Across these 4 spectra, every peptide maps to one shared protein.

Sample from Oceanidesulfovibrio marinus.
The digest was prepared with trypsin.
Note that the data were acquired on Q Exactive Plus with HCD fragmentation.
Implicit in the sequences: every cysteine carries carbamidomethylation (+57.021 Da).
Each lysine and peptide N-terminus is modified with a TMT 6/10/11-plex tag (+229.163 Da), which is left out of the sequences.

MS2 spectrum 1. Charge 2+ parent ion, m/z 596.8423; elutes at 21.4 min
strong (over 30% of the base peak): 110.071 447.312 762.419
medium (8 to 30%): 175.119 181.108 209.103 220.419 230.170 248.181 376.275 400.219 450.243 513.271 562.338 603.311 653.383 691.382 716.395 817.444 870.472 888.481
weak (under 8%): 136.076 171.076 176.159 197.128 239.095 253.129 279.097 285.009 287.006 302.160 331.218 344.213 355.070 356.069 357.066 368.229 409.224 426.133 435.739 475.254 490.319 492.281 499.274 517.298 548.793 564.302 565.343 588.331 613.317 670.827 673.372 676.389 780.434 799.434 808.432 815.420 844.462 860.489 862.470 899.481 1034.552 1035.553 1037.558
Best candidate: TWPGHPLR
Estimated confidence: 0.95
Could also be: none close
Ion assignments: 110.071 imm H, 175.119 y1+, 230.170 intact tag, 331.218 b1+, 368.229 y3-NH3+, 517.298 b2+, 588.331 precursor-NH3++, 676.389 y6+, 780.434 a5+, 808.432 b5+, 862.470 y7+
Probably mixed in: NMQLTAHAEDAK (3+, m/z 596.32): 376.275 y1+, 447.312 y2+, 475.254 b2+, 562.338 y3+, 603.311 b3+, 691.382 y4+, 716.395 b4+, 762.419 y5+, 817.444 b5+, 888.481 b6+, 899.481 y6+

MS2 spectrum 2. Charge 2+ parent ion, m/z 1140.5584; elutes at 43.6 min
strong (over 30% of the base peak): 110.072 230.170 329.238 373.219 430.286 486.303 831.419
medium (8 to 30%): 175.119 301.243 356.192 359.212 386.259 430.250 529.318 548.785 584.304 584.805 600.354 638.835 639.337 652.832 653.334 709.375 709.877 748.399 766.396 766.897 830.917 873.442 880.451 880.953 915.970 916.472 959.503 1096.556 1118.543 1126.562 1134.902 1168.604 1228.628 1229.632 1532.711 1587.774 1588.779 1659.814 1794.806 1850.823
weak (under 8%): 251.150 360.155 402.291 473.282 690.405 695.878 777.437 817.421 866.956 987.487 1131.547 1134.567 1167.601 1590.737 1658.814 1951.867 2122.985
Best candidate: VTPYSGYEQYDFDIPTR
Estimated confidence: 0.99
Could also be: none close
Ion assignments: 175.119 y1+, 230.170 intact tag, 301.243 a1+, 329.238 b1+, 356.192 y3-NH3+, 373.219 y3+, 402.291 a2+, 430.286 b2+, 486.303 y4+, 584.304 y5-NH3+, 690.405 b4+, 748.399 y6+, 777.437 b5+, 1126.562 b8+, 1131.547 precursor-H2O++, 1532.711 b11+, 1794.806 b13+, 1850.823 y15+, 1951.867 y16+
Probably mixed in: EAVAPFDHAHLNEVAPFDLQNPSSENLAR (3+, m/z 1139.91): 430.250 b2+, 473.282 y4+, 529.318 b3+, 600.354 b4+, 873.442 y8+, 959.503 b7+, 987.487 y9+, 1096.556 b8+, 1167.601 b9+, 1228.628 y11+, 1587.774 y14+, 1658.814 y15+

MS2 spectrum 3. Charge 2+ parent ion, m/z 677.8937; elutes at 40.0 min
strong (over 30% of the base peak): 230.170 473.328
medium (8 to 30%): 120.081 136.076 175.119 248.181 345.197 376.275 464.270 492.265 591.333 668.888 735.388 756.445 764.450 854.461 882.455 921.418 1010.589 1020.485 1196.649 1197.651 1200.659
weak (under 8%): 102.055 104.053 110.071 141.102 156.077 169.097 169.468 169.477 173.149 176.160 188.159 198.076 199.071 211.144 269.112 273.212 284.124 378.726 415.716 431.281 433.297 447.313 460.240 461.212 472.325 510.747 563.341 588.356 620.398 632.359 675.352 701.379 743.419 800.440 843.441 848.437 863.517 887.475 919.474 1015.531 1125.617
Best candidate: DFVSGFPK
Estimated confidence: 0.99
Could also be: none close
Ion assignments: 120.081 imm F, 230.170 intact tag, 345.197 b1+, 376.275 y1+, 464.270 a2+, 473.328 y2+, 492.265 b2+, 563.341 a3+, 591.333 b3+, 620.398 y3+, 668.888 precursor-H2O++, 735.388 b5+, 764.450 y5+, 854.461 a6+, 863.517 y6+, 882.455 b6+, 1010.589 y7+
Probably mixed in: SVGSDMDVLAAPADPK (3+, m/z 677.70): 588.356 y3+, 675.352 b5+, 756.445 y5+, 921.418 b7+, 1020.485 b8+

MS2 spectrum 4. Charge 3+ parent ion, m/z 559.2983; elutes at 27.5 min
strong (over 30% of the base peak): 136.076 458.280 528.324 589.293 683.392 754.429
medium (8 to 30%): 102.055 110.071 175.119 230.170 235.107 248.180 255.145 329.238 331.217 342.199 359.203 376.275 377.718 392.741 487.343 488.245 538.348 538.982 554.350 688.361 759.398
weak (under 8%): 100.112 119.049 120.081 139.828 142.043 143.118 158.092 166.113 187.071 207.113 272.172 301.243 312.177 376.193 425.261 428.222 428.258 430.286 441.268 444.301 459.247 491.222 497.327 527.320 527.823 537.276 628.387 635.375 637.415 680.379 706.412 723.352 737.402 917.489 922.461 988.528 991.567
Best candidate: VPAGEAYAVTESPR
Estimated confidence: 0.99
Could also be: none close
Ion assignments: 102.055 imm E, 136.076 imm Y, 158.092 y1-NH3+, 175.119 y1+, 187.071 internal-GE, 207.113 internal-AY-CO, 230.170 intact tag, 235.107 internal-AY, 255.145 y2-NH3+, 272.172 y2+, 301.243 a1+, 329.238 b1+, 359.203 y3+, 488.245 y4+, 497.327 b3+, 554.350 b4+, 589.293 y5+, 683.392 b5+, 688.361 y6+, 754.429 b6+, 759.398 y7+, 917.489 b7+, 922.461 y8+, 988.528 b8+

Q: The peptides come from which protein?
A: Multifunctional fusion protein (nuoB, A0ABX6NNN2).

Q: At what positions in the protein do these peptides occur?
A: TWPGHPLR (358-365), DFVSGFPK (574-581), VTPYSGYEQYDFDIPTR (633-649), VPAGEAYAVTESPR (719-732).

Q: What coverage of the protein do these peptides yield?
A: Covered: 47 of 791 residues = 6%.